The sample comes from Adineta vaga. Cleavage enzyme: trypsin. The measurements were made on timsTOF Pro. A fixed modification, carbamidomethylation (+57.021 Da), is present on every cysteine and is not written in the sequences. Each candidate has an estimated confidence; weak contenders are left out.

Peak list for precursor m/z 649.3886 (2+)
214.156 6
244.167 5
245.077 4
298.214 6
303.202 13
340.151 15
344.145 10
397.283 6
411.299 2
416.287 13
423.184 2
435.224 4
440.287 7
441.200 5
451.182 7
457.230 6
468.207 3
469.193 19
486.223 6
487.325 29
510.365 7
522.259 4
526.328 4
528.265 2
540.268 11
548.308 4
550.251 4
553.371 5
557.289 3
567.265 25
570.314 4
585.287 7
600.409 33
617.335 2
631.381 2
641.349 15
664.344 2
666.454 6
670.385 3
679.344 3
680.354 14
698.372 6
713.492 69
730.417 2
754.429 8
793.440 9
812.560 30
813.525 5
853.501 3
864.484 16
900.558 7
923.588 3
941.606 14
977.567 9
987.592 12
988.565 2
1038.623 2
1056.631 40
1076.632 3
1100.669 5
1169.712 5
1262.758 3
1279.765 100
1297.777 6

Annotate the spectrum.
a2 214.156
internal-DE 245.077
internal-IIA 298.214
y3 303.202
b3-NH3 340.151
internal-DEV 344.145
internal-VIIA 397.283
internal-IIAL 411.299
y4 416.287
internal-LDEV 457.230
b4-H2O 468.207
b4-NH3 469.193
b4 486.223
y5 487.325
b5 585.287
y6 600.409
b6 698.372
y7 713.492
b7-H2O 793.440
y8 812.560
b8-H2O 864.484
y9-H2O 923.588
y9 941.606
b9-H2O 977.567
y10-H2O 1038.623
y10 1056.631
b10-H2O 1076.632
y11 1169.712
prec 1297.777

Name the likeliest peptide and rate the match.
#1 QLDEVIIALVGK (very strong, 99%)

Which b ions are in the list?
b4, b5 and b6.